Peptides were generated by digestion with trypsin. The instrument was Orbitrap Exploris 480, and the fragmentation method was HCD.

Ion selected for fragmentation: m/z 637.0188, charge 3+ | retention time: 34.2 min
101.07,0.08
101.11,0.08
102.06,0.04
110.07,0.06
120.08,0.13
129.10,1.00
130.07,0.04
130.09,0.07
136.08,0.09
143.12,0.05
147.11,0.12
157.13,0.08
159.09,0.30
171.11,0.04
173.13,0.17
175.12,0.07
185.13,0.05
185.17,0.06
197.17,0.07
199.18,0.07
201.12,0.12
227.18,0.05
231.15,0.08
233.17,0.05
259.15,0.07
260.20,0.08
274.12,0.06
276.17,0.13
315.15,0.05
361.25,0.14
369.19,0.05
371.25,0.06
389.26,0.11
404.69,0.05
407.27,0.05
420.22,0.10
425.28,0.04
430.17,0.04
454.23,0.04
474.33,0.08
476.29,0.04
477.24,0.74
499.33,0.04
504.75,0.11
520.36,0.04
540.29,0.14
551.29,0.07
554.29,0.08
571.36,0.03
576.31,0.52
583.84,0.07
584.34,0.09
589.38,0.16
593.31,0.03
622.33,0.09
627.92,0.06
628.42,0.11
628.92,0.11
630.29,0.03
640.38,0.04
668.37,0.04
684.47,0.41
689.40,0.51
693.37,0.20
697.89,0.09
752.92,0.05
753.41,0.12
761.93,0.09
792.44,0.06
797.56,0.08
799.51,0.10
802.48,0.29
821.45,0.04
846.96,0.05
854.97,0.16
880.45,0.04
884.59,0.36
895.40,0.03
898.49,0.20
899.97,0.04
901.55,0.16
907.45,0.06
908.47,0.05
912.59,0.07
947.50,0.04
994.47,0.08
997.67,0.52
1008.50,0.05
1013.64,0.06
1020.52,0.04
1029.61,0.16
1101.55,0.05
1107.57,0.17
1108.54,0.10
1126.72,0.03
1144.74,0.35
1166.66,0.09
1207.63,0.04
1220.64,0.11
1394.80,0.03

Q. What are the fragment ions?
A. 175.12: y1+ +R; 276.17: y2+ +T; 420.22: y4+ +GS; 477.24: y5+ +G; 576.31: y6+ +V; 689.40: y7+ +L; 802.48: y8+ +I; 901.55: y9+ +V; 1029.61: y10+ +Q; 1166.66: y11+ +H; 583.84: y11++; 640.38: y12++ +I; 1394.80: y13+ +D; 697.89: y13++; 761.93: y14++ +Q; 854.97: y15++ +W; 898.49: y16++ +S; 201.12: b2+ +LS; 630.29: b5+ +WQD; 880.45: b7+ +IH; 1008.50: b8+ +Q; 504.75: b8++; 1107.57: b9+ +V; 554.29: b9++; 1220.64: b10+ +I; 259.15: y2-NH3+; 752.92: y14-H2O++; 753.41: y14-NH3++; 369.19: b3-H2O+; 173.13: a2+; 430.17: int WQD; 101.07: Imm-Q; 110.07: Imm-H; 159.09: Imm-W; 584.34: y11++ isotope

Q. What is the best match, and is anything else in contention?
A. LSWQDIHQVILVGGSTR [almost certain]
Apparently also in the isolation window: KFLSLPIITLK (2+, m/z 636.92): 147.11: y1+; 260.20: y2+; 361.25: y3+; 389.26: b3+; 474.33: y4+; 476.29: b4+; 589.38: b5+; 684.47: y6+; 797.56: y7+; 799.51: b7+; 884.59: y8+; 997.67: y9+; 1126.72: b10+; 1144.74: y10+